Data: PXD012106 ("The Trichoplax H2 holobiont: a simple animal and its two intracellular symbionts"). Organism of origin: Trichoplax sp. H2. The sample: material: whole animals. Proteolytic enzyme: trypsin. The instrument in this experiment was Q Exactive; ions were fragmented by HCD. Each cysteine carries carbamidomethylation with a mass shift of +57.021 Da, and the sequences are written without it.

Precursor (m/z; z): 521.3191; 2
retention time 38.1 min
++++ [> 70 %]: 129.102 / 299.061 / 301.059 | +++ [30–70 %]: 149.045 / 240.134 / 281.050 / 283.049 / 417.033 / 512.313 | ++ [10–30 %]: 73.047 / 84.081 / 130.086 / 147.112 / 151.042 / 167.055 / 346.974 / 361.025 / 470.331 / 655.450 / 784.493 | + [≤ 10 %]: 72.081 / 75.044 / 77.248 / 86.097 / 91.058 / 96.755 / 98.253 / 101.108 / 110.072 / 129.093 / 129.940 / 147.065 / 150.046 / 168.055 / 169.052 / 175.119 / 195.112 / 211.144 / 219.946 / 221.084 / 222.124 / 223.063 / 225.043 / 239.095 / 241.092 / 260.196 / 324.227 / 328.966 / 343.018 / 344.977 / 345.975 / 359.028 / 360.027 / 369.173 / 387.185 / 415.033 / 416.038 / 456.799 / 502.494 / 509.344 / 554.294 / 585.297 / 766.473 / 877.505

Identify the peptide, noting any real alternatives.
EKEGKPLLK
Assignment confidence: 99%
Close rivals: none

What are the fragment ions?
129.10  y1-18
512.31  precursor-18^2
240.13  b2-18
147.11  y1
84.08  immonium K-17
784.49  y7
130.09  y1-17
655.45  y6
470.33  y4
86.10  immonium L/I
260.20  y2
766.47  y7-18
456.80  y8^2
554.29  b5-18
387.19  b3
877.51  b8-18
324.23  internal-PLL
369.17  b3-18
101.11  immonium K

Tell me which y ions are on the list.
y1, y2, y4, y6, y7 and y8.

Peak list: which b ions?
b3.

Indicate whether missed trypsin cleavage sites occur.
1, located after K2.